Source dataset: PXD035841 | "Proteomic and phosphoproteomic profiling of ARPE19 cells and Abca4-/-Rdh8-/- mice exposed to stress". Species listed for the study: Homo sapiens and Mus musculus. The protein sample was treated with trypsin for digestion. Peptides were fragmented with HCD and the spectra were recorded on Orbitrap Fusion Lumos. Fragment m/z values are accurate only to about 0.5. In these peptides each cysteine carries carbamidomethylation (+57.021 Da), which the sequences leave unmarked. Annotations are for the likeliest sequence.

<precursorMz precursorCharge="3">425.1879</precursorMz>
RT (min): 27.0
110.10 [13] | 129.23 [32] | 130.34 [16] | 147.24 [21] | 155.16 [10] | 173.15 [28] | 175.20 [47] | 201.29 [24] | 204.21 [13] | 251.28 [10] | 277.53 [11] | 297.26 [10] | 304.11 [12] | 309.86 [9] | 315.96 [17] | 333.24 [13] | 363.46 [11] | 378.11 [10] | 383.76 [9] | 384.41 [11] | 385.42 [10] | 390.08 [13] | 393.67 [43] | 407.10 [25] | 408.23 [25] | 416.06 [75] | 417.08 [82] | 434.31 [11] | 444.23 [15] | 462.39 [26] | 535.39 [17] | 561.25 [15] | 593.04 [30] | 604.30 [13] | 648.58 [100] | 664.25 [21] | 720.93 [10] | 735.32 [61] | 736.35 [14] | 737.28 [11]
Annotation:
147.24  y1 +K
204.21  y2 +G
333.24  y3 +E
593.04  y5 +ME
664.25  y6 +A
407.10  b7^2
129.23  y1-H2O
444.23  y4-H2O
378.11  b3-NH3
462.39  y4 or b8-H2O^2
110.10  immonium H
Peptide: QHESQAMEEGK
Confidence in the match: very high
Competing matches: -
Modified residues: none
Matched intensity: 23%
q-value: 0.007
Residues whose order the peaks leave open: Q1-Q5